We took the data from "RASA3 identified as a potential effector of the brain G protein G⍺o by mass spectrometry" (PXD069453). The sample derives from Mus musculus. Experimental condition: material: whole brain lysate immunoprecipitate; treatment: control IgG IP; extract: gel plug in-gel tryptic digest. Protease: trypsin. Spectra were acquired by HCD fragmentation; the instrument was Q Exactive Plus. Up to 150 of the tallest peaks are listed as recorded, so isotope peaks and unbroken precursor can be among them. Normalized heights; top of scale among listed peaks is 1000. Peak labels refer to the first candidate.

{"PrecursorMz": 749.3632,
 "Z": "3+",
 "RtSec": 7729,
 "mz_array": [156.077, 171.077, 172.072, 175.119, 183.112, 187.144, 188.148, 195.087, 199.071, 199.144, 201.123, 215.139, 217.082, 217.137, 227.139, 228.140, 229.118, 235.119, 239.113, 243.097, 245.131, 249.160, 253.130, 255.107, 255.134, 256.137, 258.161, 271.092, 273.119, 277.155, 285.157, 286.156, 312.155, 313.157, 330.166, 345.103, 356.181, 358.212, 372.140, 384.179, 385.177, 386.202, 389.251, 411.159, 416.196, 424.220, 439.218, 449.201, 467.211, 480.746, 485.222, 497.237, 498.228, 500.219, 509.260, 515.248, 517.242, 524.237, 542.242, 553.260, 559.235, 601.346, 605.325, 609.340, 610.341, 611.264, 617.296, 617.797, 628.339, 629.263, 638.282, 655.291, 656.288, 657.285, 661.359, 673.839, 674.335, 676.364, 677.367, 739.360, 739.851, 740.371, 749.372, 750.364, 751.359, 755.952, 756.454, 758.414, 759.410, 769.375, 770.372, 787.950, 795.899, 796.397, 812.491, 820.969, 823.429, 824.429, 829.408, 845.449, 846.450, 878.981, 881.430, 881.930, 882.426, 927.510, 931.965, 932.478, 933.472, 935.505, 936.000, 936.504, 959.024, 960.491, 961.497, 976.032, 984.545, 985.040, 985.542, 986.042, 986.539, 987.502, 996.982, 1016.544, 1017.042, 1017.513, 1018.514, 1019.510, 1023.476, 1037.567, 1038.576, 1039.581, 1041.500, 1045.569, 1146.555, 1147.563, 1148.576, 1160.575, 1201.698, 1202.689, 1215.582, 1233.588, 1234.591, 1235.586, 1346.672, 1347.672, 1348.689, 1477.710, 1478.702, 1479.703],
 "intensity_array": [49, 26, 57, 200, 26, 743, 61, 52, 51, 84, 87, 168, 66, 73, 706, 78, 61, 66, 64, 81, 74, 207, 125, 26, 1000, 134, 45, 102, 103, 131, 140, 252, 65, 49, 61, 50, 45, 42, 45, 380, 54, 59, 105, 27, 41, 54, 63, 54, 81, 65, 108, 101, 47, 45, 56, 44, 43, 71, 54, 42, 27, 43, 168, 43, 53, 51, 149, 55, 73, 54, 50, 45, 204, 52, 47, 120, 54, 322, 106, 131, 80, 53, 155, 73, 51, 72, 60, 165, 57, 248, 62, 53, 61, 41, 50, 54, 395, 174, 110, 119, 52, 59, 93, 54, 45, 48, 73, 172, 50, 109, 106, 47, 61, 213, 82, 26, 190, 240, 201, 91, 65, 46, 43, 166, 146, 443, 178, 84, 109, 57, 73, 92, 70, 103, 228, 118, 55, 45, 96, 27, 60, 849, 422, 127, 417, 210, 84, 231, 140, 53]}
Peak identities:
255.13,b2+
1233.59,y11+
187.14,int(TI-CO)
227.14,a2+
1017.51,y9+
1234.59,y11+ isotope
1346.67,y12+
823.43,y7+
384.18,b3+
676.36,y6+
769.38,b7+
1477.71,y13+
1146.56,y10+
960.49,y8+
1347.67,y12+ isotope
656.29,b6+
175.12,y1+
1018.51,y9+ isotope
824.43,y7+ isotope
215.14,int(TI)
605.33,y5+
617.30,y11++
285.16,int(GNL)
1478.70,y13+ isotope
256.14,b2+ isotope
739.36,y13++
1235.59,y11+ 2nd isotope
673.84,y12++
1147.56,y10+ isotope
485.22,b4+
677.37,y6+ isotope
389.25,y3+
273.12,int(TGN)
881.43,y16++
201.12,int(IS)
1019.51,y9+ 2nd isotope
961.50,y8+ isotope
467.21,b4-H2O+
228.14,a2+ isotope
245.13,int(LM)
217.14,int(LM-CO)
931.97,y17++
524.24,b5-H2O+
217.08,int(SE)
312.16,int(ISE-H2O)
480.75,y8++
770.37,b7+ isotope
330.17,int(ISE)
188.15,int(TI-CO) isotope
795.90,y14++
1215.58,y11-H2O+
386.20,int(TGNL)
172.07,int(GN)
509.26,y9++
1148.58,y10+ 2nd isotope
617.80,y11++ isotope
674.34,y12++ isotope
881.93,y16++ isotope
542.24,b5+
1479.70,y13+ 2nd isotope
195.09,int(GH)
199.07,int(SE-H2O)
638.28,b6-H2O+
882.43,y16++ 2nd isotope
356.18,a3+
796.40,y14++ isotope
416.20,int(GNLM)
255.11,int(TGN-H2O)
183.11,int(IS-H2O)
ID: (+26.02)-LDETGNLMISEGHFASETIR
Match probability: 0.85
Modifications: an acetaldehyde adduct on the N-terminus
Precursor error: -0.3 ppm
Matched intensity: 64%
Cleavages seen: 16 of 19
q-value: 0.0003
Observed mass: 2245.068 Da